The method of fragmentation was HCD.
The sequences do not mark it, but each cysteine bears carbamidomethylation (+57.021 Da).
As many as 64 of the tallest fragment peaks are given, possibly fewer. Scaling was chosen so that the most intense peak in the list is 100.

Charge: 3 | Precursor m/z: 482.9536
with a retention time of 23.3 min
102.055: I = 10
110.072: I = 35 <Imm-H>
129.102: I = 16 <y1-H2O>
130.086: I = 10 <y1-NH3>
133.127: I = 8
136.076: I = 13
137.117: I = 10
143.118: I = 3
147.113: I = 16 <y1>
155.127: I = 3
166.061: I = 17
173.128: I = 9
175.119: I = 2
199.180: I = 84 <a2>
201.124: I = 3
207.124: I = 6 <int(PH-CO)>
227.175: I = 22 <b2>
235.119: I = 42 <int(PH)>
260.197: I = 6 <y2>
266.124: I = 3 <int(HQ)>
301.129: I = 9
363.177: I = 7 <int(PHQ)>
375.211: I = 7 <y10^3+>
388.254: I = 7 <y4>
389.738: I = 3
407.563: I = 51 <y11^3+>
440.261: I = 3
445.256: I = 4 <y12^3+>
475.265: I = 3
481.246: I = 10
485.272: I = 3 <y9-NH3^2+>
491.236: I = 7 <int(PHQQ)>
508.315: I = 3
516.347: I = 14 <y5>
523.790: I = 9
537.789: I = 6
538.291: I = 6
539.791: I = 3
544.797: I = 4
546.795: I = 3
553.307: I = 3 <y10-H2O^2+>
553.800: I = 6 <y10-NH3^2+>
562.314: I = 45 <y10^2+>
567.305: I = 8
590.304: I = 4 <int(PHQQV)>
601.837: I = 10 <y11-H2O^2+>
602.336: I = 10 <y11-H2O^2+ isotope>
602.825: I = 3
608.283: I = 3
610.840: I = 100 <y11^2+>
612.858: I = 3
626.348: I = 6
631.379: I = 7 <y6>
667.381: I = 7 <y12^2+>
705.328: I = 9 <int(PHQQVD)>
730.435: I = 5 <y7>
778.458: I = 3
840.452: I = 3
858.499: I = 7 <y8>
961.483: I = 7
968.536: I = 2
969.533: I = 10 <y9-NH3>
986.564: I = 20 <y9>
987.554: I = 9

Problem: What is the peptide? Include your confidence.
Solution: {"ILPHQQVDKGAIK": "high, 99%"}